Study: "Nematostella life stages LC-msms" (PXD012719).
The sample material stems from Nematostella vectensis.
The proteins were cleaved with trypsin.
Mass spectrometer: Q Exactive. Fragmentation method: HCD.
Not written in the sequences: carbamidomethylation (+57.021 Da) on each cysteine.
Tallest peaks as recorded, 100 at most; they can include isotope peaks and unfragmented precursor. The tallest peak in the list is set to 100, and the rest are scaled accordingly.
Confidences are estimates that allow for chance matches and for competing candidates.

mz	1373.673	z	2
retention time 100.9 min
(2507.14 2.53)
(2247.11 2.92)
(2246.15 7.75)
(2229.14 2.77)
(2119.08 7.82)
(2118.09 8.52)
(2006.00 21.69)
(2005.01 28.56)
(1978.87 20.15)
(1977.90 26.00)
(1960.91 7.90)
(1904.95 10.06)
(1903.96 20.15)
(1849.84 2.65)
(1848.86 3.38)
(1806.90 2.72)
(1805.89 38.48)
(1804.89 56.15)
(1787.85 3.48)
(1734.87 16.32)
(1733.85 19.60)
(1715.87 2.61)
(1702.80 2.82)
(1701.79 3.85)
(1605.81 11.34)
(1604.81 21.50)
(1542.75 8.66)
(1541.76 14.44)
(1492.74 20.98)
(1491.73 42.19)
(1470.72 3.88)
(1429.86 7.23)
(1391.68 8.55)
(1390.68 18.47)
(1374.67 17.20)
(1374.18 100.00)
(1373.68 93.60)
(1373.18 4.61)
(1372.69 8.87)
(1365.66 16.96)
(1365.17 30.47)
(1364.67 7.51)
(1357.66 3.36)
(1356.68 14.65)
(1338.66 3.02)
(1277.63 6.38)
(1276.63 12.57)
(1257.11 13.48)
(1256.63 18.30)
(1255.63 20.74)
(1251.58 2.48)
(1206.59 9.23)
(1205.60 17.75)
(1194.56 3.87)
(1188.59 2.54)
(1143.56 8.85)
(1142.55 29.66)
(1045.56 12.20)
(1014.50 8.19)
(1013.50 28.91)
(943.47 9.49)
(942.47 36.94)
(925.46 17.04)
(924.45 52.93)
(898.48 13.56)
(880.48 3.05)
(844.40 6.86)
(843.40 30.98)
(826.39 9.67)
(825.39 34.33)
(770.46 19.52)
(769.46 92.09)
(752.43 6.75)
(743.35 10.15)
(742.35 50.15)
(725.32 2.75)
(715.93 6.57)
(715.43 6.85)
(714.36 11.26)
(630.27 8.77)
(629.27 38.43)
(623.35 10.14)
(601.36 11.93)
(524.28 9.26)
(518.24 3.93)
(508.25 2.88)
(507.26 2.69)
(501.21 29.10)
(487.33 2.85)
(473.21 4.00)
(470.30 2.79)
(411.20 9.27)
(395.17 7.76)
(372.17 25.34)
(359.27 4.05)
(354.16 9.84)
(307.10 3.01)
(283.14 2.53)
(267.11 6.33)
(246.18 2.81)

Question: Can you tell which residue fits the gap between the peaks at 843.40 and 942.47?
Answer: Delta = 99.07; match: valine (V) (residue mass 99.07).

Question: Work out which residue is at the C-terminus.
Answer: Lysine, written K.

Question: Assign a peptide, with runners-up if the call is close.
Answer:
- AYHEQLTVAEITNACFEPANQLVK - very strong, 99%

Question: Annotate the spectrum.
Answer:
- 246.18: y2
- 267.11: int. HE
- 283.14: int. PAN
- 354.16: b3-H2O
- 359.27: y3
- 372.17: b3
- 395.17: int. HEQ
- 411.20: int. PANQ
- 470.30: y4-NH3
- 473.21: a4
- 487.33: y4
- 501.21: b4
- 508.25: int. HEQL
- 524.28: int. PANQL
- 601.36: y5
- 623.35: int. PANQLV
- 629.27: b5
- 630.27: b5 isotope
- 714.36: a6
- 725.32: b6-NH3
- 742.35: b6
- 743.35: b6 isotope
- 752.43: y7-NH3
- 769.46: y7
- 770.46: y7 isotope
- 825.39: b7-H2O
- 826.39: b7-H2O isotope
- 843.40: b7
- 844.40: b7 isotope
- 880.48: y8-H2O
- 924.45: b8-H2O
- 925.46: b8-H2O isotope
- 942.47: b8
- 943.47: b8 isotope
- 1013.50: b9
- 1014.50: b9 isotope
- 1045.56: y9
- 1142.55: b10
- 1143.56: b10 isotope
- 1205.60: y10
- 1206.59: y10 isotope
- 1255.63: b11
- 1256.63: b11 isotope
- 1276.63: y11
- 1277.63: y11 isotope
- 1338.66: b12-H2O
- 1356.68: b12
- 1364.67: parent-H2O^2
- 1365.17: parent-NH3^2
- 1373.68: parent^2
- 1374.18: parent^2 isotope
- 1390.68: y12
- 1391.68: y12 isotope
- 1470.72: b13
- 1491.73: y13
- 1492.74: y13 isotope
- 1541.76: b14
- 1604.81: y14
- 1605.81: y14 isotope
- 1701.79: b15
- 1702.80: b15 isotope
- 1733.85: y15
- 1787.85: y16-NH3
- 1804.89: y16
- 1805.89: y16 isotope
- 1806.90: y16 2nd isotope
- 1848.86: b16
- 1903.96: y17
- 1904.95: y17 isotope
- 1977.90: b17
- 2005.01: y18
- 2118.09: y19
- 2119.08: y19 isotope
- 2229.14: y20-NH3
- 2246.15: y20

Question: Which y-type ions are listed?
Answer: y2, y3, y4, y5, y7, y9, y10, y11, y12, y13, y14, y15, y16, y17, y18, y19 and y20.

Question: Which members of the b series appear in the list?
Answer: b3, b4, b5, b6, b7, b8, b9, b10, b11, b12, b13, b14, b15, b16 and b17.